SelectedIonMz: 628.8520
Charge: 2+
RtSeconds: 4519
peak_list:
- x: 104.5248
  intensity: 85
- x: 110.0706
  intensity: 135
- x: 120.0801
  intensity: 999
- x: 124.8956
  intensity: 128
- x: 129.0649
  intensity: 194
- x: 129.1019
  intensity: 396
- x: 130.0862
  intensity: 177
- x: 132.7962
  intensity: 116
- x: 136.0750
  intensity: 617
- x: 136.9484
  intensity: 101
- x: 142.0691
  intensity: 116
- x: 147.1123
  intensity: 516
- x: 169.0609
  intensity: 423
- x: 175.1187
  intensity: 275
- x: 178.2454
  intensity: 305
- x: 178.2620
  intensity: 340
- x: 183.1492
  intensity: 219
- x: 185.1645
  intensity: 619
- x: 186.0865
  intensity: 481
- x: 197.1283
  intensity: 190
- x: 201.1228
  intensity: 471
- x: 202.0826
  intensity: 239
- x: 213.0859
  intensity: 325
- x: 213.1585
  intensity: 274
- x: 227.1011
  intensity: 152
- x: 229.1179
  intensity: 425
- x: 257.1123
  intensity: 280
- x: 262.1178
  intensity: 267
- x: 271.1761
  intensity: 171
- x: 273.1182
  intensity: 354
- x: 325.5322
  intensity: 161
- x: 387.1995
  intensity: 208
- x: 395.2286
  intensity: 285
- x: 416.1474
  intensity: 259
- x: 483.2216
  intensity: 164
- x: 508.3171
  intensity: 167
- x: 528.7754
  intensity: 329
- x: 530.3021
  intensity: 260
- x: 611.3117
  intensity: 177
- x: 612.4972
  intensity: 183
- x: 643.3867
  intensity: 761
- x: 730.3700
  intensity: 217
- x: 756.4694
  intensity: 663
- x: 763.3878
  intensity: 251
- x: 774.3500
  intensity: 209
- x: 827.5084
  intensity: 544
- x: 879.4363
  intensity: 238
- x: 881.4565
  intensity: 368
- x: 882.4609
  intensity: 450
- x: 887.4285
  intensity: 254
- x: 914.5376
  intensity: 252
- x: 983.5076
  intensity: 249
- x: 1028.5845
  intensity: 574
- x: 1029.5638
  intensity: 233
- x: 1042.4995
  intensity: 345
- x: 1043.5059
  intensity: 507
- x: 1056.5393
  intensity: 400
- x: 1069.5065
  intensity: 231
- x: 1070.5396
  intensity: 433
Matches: {"VENSAIIQNLR": 0.99}
Error: +0.8 ppm
Order taken from the database: V1-E2, Q8-L10
Interpreted peaks:
mz,ion
643.3867,y5
756.4694,y6
1028.5845,y9
827.5084,y7
201.1228,a2
229.1179,b2
273.1182,int. NSA
175.1187,y1
530.3021,y4
914.5376,y8
271.1761,y2-NH3
483.2216,b5-H2O

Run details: Recorded for this sample: organism: Saccharomyces cerevisiae. Proteins were digested with trypsin. Peptide fragmentation: HCD.